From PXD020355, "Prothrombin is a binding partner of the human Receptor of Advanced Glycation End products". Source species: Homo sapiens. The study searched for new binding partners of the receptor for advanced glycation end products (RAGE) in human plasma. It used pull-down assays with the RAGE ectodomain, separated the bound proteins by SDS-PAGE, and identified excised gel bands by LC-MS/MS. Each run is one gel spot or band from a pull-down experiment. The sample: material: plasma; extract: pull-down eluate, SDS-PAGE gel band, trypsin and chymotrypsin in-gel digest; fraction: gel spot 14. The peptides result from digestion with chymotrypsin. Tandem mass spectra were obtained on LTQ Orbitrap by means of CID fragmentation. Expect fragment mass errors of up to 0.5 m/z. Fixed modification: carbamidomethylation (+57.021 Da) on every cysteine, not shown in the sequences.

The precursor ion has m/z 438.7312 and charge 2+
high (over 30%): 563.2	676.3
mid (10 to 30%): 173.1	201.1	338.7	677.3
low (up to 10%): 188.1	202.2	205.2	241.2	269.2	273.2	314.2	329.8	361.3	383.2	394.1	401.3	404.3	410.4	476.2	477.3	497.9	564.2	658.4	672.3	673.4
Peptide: SLISDRW (confident)
Modified residues: none
Error: -2.6 ppm
Neutral mass: 875.448 Da
Termini: one end was not made by the enzyme
Fragment annotation:
173.1  a2
201.1  b2
205.2  y1
314.2  b3
338.7  y5++
401.3  b4
476.2  y3
477.3  y3 isotope
563.2  y4
564.2  y4 isotope
658.4  y5-H2O
672.3  b6
673.4  b6 isotope
676.3  y5
677.3  y5 isotope